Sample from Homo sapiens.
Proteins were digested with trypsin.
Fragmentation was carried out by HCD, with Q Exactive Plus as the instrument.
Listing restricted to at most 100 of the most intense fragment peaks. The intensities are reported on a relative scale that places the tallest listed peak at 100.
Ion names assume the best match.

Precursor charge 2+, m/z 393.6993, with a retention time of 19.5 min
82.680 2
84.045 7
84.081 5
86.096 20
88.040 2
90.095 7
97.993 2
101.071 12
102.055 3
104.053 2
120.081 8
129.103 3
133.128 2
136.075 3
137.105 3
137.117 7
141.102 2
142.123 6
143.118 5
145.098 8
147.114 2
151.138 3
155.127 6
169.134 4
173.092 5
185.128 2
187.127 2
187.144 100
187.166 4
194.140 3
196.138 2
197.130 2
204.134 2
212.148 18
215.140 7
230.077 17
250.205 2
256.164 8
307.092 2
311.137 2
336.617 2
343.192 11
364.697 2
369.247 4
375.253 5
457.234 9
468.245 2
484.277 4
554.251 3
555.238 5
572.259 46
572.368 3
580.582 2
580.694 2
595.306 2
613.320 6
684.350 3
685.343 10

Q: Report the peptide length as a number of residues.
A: 7 residues long.

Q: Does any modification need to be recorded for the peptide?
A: Yes, the peptide bears a heavy SILAC label on K7.

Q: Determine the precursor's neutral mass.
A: 785.384 Da. Working: subtract the proton mass 1.00728 from the m/z, then multiply by 2.

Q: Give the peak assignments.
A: y1 (155.127), y2 (212.148), y3 (343.192), y4 (457.234), y5 (572.259), y6 (685.343), b2 (215.140), y1-H2O (137.117), y2-H2O (194.140), y5-H2O (554.251), y5-NH3 (555.238), b2-H2O (197.130), a2 (187.144), internal DN (230.077), L/I immonium (86.096), D immonium (88.040), M immonium (104.053)

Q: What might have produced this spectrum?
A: TIDNMGK[+8.0142], 0.99

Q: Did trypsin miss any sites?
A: None.

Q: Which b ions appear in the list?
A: b2.